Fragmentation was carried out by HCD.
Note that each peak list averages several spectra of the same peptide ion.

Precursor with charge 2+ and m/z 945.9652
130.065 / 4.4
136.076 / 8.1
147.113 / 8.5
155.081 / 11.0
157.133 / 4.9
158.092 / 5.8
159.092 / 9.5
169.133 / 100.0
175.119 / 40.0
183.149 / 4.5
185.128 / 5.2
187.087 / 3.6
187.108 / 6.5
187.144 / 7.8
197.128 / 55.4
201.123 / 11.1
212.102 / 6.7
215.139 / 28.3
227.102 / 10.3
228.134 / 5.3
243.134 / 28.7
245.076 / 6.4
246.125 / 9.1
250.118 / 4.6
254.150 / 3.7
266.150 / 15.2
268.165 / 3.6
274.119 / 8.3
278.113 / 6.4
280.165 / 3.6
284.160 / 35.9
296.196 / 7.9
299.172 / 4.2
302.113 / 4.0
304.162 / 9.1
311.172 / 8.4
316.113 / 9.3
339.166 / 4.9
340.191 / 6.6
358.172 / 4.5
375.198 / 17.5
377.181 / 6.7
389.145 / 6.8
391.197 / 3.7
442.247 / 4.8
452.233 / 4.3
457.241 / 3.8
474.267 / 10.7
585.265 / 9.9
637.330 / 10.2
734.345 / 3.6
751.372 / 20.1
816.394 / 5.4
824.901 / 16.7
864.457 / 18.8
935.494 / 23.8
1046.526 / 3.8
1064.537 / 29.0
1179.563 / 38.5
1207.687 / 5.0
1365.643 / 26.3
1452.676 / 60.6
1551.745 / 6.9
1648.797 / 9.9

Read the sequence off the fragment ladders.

The precursor m/z of 945.9652 at charge 2+ translates to a neutral mass of 1889.916 Da.

y series, read from the C-terminus, starting from water plus a proton (19.018):
y1 175.119: +156.101 = R
y2 304.162: +129.043 = E
y3 375.198: +71.036 = A
y4 474.267: +99.069 = V
y5 637.330: +163.063 = Y
y6 751.372: +114.042 = N
y7 864.457: +113.085 = L/I
y8 935.494: +71.037 = A
y9 1064.537: +129.043 = E
y10 1179.563: +115.026 = D
y11 1365.643: +186.080 = W
y12 1452.676: +87.033 = S
y13 1551.745: +99.069 = V
y14 1648.797: +97.052 = P
End of the y ladder to MH+: 242.13 = a gap (could be E + L/I, or K + N, in either order)

b ladder (N-terminus first), start = proton (1.007):
b2 243.134: +242.127 = a gap (could be E + L/I, or K + N, in either order)
b3 340.191: +97.057 = P

These singly charged ions give only part of the sequence: <gap 242.127>PVSWDEALNYVAER. Any L could be I.

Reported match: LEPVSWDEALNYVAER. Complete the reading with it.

- LE: calculated 242.127, observed 242.127
Its calculated mass is 1889.916 Da, and the precursor gives 1889.916.

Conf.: 0.99
Assignments: Y immonium 136.08, int. AL-CO 157.13, y1-NH3 158.09, W immonium 159.09, int. PV-CO 169.13, y1 175.12, int. AL 185.13, int. VS 187.11, int. PV 197.13, a2 215.14, int. EP 227.10, int. LN 228.13, b2 243.13, int. DE 245.08, int. SW-CO 246.13, int. NY-CO 250.12, int. PVS-H2O 266.15, int. SW 274.12, int. NY 278.11, int. PVS 284.16, int. ALN 299.17, int. WD 302.11, y2 304.16, int. DEA 316.11, b3 340.19, y3-NH3 358.17, y3 375.20, int. NYV 377.18, int. SWD 389.15, int. LNY 391.20, y4-NH3 457.24, y4 474.27, int. PVSWD 585.27, y5 637.33, y6-NH3 734.35, y6 751.37, y14-NH3++ 816.39, y14++ 824.90, y7 864.46, y8 935.49, y9-H2O 1046.53, y9 1064.54, y10 1179.56, y11 1365.64, y12 1452.68, y13 1551.75, y14 1648.80